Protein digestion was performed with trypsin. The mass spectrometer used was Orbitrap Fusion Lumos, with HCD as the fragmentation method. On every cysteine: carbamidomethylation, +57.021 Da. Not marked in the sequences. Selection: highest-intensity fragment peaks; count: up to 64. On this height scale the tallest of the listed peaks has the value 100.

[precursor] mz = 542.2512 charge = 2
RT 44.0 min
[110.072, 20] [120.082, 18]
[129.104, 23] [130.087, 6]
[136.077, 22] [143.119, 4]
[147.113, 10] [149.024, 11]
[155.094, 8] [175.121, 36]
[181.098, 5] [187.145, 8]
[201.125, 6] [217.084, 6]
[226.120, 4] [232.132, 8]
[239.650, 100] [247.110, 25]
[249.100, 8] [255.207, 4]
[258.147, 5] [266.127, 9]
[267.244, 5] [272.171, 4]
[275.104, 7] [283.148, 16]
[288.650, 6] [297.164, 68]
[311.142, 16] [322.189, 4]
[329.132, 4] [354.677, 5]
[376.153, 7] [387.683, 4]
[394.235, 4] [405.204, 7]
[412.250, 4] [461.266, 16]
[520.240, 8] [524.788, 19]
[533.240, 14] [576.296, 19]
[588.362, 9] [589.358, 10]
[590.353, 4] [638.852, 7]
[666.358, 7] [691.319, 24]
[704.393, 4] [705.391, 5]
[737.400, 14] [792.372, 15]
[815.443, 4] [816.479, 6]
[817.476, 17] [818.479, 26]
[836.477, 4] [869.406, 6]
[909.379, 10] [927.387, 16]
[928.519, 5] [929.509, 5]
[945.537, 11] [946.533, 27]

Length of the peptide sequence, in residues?
It contains 8 residues.

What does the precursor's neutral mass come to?
1082.488 Da, found by subtracting 1.00728 from the m/z and multiplying the difference by 2.

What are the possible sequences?
(-17.03)-QYTDDFRR
Conf.: 90%

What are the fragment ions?
ion	m/z
y4(2+)	297.16
y1	175.12
a2	247.11
y5-NH3	691.32
immonium Y	136.08
y4-NH3	576.30
immonium F	120.08
y3-NH3	461.27
y6-NH3	792.37
precursor-H2O(2+)	533.24
b7	909.38
b3	376.15
y6(2+)	405.20
b2	275.10
y4-NH3(2+)	288.65
y5(2+)	354.68

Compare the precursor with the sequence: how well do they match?
m/z calculated: 542.2463. Resulting error: +9.0 ppm.

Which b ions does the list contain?
b2, b3 and b7.

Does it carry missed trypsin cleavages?
1 altogether: after R7.